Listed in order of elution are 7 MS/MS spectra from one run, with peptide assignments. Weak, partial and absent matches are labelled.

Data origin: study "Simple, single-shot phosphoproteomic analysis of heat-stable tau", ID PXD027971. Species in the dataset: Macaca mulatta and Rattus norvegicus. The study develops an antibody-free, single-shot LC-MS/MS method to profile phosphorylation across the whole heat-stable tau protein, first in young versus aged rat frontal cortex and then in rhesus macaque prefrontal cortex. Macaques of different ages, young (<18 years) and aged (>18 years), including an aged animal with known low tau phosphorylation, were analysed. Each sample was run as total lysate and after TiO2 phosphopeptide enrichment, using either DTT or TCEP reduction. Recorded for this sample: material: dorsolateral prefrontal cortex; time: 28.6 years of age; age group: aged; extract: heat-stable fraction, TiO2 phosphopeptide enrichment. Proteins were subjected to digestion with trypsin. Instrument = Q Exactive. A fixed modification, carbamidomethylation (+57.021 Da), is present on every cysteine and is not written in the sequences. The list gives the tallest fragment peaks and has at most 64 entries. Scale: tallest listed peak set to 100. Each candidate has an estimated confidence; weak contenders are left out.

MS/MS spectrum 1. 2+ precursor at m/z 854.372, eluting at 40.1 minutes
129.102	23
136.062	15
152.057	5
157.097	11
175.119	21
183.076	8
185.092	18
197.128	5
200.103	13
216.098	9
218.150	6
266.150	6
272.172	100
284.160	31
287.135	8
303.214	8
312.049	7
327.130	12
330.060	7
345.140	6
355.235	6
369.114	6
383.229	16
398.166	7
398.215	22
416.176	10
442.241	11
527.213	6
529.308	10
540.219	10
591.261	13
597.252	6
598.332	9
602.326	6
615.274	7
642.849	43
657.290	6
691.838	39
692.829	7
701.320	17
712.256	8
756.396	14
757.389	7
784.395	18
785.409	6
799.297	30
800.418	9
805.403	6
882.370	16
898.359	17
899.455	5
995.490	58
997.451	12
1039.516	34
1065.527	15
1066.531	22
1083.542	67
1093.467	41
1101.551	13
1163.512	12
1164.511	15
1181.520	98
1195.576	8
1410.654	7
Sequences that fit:
1. AQSGAEAPNPSTSAS[Phospho]PR 85%
2. AQSGAEAPNPSTS[Phospho]ASPR 10%
Localization is not certain.
Modifications: phosphorylation on S15; Elemental formula: C65H107N22O30P
Assignments, assuming the first:
157.10  int(PS-CO)
175.12  y1
183.08  b2-NH3
185.09  int(PS)
200.10  b2
216.10  int(QS)
272.17  y2
287.14  b3
327.13  b4-NH3
345.14  int(SGAE)
398.17  b5-NH3
527.21  b6-NH3
615.27  b7
784.40  y8-H3PO4
882.37  y8
995.49  y10-H3PO4
1066.53  y11-H3PO4
1093.47  y10
1164.51  y11
1195.58  y12-H3PO4
1410.65  y15-H3PO4

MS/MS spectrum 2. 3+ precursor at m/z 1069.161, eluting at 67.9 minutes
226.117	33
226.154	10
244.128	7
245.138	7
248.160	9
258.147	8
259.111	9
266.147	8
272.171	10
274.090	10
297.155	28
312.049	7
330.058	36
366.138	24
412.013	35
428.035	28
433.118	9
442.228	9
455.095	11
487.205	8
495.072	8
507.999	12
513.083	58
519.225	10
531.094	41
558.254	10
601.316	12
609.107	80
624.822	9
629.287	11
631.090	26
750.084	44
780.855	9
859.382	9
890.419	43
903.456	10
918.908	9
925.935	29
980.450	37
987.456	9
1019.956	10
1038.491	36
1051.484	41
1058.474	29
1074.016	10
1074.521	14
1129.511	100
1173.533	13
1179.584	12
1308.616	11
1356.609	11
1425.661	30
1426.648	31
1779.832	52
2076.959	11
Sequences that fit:
1. KGEGDAATEQAAPQAPASSEEKAGSAETESATK as its M+1 isotope 90%
Modifications: none; Elemental formula: C129H210N38O57
Assignments:
226.12  int(PQ)
244.13  int(AAT)
248.16  y2
258.15  int(EK)
297.16  b3-H2O
487.21  b5
558.25  b6
629.29  b7
859.38  b9
890.42  y18^2
925.94  y19^2
980.45  y10
987.46  b10
1038.49  y21^2
1051.48  y11
1058.47  b11
1074.02  y22^2
1074.52  y22^2 13C
1129.51  b12
1179.58  y12
1308.62  y13
1425.66  b15
1779.83  y18

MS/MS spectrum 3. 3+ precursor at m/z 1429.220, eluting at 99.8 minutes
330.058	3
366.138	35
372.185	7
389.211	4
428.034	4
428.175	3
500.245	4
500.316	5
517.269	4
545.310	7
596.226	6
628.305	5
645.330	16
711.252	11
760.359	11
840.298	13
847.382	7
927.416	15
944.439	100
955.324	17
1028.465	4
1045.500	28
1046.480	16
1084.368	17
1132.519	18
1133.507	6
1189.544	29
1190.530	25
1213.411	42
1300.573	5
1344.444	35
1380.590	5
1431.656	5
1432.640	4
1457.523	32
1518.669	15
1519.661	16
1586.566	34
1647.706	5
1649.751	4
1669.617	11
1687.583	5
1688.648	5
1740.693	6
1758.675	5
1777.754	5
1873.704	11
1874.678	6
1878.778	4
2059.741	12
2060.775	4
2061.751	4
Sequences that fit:
1. DLHDDDEDEEMLETADGESM[Oxidation]NTEESNQGSTPSDQQQNK as its M+1 isotope 25%
2. DLHDDDEDEEMLETADGESM[Oxidation]NTEESN[Deamidated]QGSTPSDQQQNK 25%
3. DLHDDDEDEEMLETADGESM[Oxidation]N[Deamidated]TEESNQGSTPSDQQQNK 25%
4. DLHDDDEDEEMLETADGESM[Oxidation]NTEESNQ[Deamidated]GSTPSDQQQNK 5%
Assignments, assuming the first:
372.19  y3-NH3
389.21  y3
428.18  int(PSDQ)
500.25  y4-NH3
517.27  y4
596.23  b5
628.31  y5-NH3
645.33  y5
711.25  b6
760.36  y6
840.30  b7
847.38  y7
927.42  y8-NH3
944.44  y8
955.32  b8
1028.47  y9-NH3
1045.50  y9
1084.37  b9
1132.52  y10
1189.54  y11
1213.41  b10
1300.57  y12-NH3
1344.44  b11
1431.66  y13
1457.52  b12
1518.67  y14
1519.66  y14 13C
1586.57  b13
1647.71  y15
1669.62  b14-H2O
1758.68  b15
1873.70  b16
2059.74  b18
2060.78  b37-H2O^2

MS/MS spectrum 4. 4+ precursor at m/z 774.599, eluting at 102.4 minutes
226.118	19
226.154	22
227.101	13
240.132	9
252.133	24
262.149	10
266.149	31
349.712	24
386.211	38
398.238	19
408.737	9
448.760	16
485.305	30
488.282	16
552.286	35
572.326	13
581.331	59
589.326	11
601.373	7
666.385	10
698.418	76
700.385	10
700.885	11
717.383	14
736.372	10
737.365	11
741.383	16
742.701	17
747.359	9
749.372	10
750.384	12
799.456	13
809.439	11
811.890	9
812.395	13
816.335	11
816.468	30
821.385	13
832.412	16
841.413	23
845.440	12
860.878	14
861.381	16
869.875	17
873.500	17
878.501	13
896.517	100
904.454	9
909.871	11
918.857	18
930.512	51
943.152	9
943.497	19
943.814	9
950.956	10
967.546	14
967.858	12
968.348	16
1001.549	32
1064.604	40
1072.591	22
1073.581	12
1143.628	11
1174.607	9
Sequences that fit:
1. SAARPS[Phospho]PSPERS[Phospho]S[Phospho]TGPEPPAPTPLLAER 20%
2. SAARPS[Phospho]PS[Phospho]PERSS[Phospho]TGPEPPAPTPLLAER 15%
3. SAARPS[Phospho]PSPERSS[Phospho]T[Phospho]GPEPPAPTPLLAER 15%
4. SAARPS[Phospho]PSPERS[Phospho]ST[Phospho]GPEPPAPTPLLAER 10%
Localization is not certain.
Assignments, assuming the first:
227.10  int(PE)
266.15  int(PPA)
349.71  y6^2
386.21  b4
448.76  y8^2
488.28  y4
552.29  b6-H3PO4
572.33  y11-H2O^2
581.33  y11^2
601.37  y5
698.42  y6
736.37  b8-H3PO4
799.46  y7
816.34  b8-H2O
878.50  y8-H2O
896.52  y8
918.86  b17-H3PO4^2
967.55  y9
967.86  b17^2
1064.60  y10

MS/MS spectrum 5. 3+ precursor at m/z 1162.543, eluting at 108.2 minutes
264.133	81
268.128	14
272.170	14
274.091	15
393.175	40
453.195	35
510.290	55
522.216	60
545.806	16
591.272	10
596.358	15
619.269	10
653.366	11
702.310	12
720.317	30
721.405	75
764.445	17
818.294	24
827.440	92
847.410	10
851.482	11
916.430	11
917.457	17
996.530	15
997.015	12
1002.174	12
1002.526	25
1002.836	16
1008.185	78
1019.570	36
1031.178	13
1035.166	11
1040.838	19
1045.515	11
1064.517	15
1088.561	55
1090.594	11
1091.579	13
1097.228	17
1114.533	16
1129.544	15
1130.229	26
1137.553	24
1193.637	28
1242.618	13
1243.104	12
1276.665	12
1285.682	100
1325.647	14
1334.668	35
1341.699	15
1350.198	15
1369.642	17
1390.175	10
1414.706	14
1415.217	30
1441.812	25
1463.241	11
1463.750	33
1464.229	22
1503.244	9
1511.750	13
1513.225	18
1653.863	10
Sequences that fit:
1. T[Phospho]PSPPEEPSPLPS[Phospho]PTASPN[Deamidated]HTLAPASPAPARPR 90%
Modifications: phosphorylation on T1, phosphorylation on S13 and deamidation on N19; Elemental formula: C146H231N41O54P2
Assignments:
268.13  b3-H3PO4
272.17  y2
453.20  int(PPEE)
510.29  y10^2
545.81  y11^2
591.27  b6-H3PO4
596.36  y5
720.32  b7-H3PO4
721.41  y14^2
764.45  y7
818.29  b7
827.44  y16^2
851.48  y8
996.53  y20-H2O^2
997.02  y20-NH3^2
1019.57  y10
1040.84  y30^3
1088.56  y22-H3PO4^2
1090.59  y11
1114.53  b11-H3PO4
1137.55  y22^2
1193.64  y24-H3PO4^2
1242.62  y24^2
1285.68  y26-H3PO4^2
1325.65  y26-H2O^2
1334.67  y26^2
1350.20  y27-H3PO4^2
1390.18  y27-H2O^2
1414.71  y28-H3PO4^2
1415.22  y28-H3PO4^2 13C
1441.81  y14
1463.24  y29-H3PO4^2
1463.75  y29-H3PO4^2 13C
1503.24  y29-H2O^2
1511.75  y30-H3PO4^2
1653.86  y16

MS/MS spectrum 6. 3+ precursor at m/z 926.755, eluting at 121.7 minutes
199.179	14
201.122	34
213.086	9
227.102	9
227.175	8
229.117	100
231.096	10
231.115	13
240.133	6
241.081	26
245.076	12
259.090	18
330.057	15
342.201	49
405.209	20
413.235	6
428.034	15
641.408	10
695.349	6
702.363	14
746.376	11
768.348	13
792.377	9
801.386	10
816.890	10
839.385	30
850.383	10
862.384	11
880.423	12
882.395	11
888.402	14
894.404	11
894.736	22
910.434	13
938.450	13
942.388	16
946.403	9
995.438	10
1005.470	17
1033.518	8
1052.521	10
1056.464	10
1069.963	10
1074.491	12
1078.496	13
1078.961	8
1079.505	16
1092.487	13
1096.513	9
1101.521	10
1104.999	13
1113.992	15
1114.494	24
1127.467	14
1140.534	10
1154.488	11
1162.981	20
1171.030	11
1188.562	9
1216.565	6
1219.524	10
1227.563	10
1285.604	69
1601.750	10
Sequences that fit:
1. VEIIANDQGNRTT[Phospho]PSYVAFTDTER as its M+1 isotope 40%
2. VEIIANDQGN[Deamidated]RT[Phospho]TPSYVAFTDTER 35%
3. VEIIANDQGNRT[Phospho]TPSYVAFTDTER as its M+1 isotope 10%
Assignments, assuming the first:
201.12  a2
229.12  b2
342.20  b3
405.21  y3
746.38  b14-H3PO4^2
768.35  y6
839.39  y7
862.38  y14^2
938.45  y8
1005.47  b18^2
1101.52  y9
1188.56  y10
1285.60  y11

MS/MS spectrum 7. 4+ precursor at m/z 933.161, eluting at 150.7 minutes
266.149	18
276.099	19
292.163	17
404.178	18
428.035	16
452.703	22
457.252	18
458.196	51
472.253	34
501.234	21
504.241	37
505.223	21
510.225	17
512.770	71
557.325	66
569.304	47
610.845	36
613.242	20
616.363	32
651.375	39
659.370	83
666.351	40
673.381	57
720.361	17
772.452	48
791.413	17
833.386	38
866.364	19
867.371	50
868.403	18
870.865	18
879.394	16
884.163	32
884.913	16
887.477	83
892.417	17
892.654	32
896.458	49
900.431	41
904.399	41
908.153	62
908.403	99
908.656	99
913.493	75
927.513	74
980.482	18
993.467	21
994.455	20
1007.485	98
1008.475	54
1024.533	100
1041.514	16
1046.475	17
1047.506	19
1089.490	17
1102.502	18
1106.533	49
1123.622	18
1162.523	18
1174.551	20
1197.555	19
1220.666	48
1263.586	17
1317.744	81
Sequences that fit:
1. RGEDAGM[Oxidation]S[Phospho]SEDDGLPRS[Phospho]PPEMSLLHDVGPGTTIK as its M+2 isotope 25%
2. RGEDAGM[Oxidation]SS[Phospho]EDDGLPRS[Phospho]PPEMSLLHDVGPGTTIK as its M+2 isotope 20%
3. RGEDAGM[Oxidation]S[Phospho]S[Phospho]EDDGLPRSPPEMSLLHDVGPGTTIK as its M+2 isotope 5%
Localization is not certain.
Assignments, assuming the first:
276.10  int(AGM[Oxidation])
458.20  b4
512.77  y10^2
569.30  y11^2
616.36  y6
673.38  y7
772.45  y8
887.48  y9
896.46  y17^2
908.15  precursor-H3PO4^4
908.40  precursor-H3PO4^4 13C
908.66  precursor-H3PO4^4 13C2
1024.53  y10
1106.53  y20^2